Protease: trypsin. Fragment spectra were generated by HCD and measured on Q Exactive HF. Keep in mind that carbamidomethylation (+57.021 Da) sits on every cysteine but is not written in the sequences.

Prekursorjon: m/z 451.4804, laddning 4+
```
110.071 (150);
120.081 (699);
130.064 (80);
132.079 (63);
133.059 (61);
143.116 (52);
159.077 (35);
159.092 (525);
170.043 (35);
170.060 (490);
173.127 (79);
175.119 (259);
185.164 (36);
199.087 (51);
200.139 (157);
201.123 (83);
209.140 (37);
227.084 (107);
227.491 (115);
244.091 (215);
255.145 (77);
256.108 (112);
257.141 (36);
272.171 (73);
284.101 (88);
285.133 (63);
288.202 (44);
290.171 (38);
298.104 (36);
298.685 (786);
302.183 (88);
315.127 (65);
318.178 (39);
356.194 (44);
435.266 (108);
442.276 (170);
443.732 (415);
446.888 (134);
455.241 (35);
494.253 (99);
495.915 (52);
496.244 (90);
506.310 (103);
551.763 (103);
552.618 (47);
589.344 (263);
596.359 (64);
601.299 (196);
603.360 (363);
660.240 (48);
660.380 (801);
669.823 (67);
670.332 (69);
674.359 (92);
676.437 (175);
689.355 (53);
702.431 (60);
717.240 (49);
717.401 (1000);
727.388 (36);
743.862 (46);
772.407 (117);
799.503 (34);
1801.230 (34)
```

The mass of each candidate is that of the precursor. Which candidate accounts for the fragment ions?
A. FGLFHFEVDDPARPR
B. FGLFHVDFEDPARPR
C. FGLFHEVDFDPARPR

B
b and y ions with a match: 11 for A, 13 for B and 11 for C.

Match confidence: secure
Assigned peaks: 298.685 y5++; 120.081 Imm-F; 175.119 y1; 601.299 y10++; 110.071 Imm-H; 446.888 y11+++; 551.763 y9++; 494.253 y8++; 496.244 y12+++ isotope; 255.145 y2-NH3; 272.171 y2; 669.823 y11++; 596.359 y5; 495.915 y12+++; 552.618 y14+++; 356.194 y6++; 318.178 b3; 290.171 y5-NH3++; 455.241 internal-GLFH